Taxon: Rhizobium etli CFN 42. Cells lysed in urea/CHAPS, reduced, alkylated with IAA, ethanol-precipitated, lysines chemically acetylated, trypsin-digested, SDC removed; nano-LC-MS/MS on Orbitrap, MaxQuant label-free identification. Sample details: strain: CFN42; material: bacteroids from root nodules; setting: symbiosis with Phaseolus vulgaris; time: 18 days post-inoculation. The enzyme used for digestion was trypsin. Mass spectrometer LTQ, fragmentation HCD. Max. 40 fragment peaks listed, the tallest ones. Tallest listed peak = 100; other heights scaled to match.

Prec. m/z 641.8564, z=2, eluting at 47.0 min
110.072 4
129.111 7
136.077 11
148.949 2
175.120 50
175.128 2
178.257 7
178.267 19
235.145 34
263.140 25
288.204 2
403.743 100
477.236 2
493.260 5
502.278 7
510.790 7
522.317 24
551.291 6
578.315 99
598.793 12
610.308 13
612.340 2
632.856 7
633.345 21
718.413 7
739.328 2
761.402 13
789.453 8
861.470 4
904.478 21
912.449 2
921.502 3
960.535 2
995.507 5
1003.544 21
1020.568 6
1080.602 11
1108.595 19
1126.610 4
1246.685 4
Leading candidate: YVVDAGRPHIR, secure, 99%
Molecular formula: C57H91N19O15
Theoretical neutral mass: 1281.6942 Da
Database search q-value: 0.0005
Organism: Rhizobium etli
Precursor neutral mass: 1281.698 Da
Identified fragments:
mz,ion
175.120,y1
288.204,y2
522.317,y4
403.743,y7 2+
921.502,y8
1020.568,y9
510.790,y9 2+
263.140,b2
477.236,b4
761.402,b7
995.507,b9
1108.595,b10
718.413,y6-NH3
789.453,y7-NH3
904.478,y8-NH3
1003.544,y9-NH3
502.278,y9-NH3 2+
235.145,a2
1080.602,a10
632.856,p-H2O 2+
633.345,p-NH3 2+
110.072,immonium H
136.077,immonium Y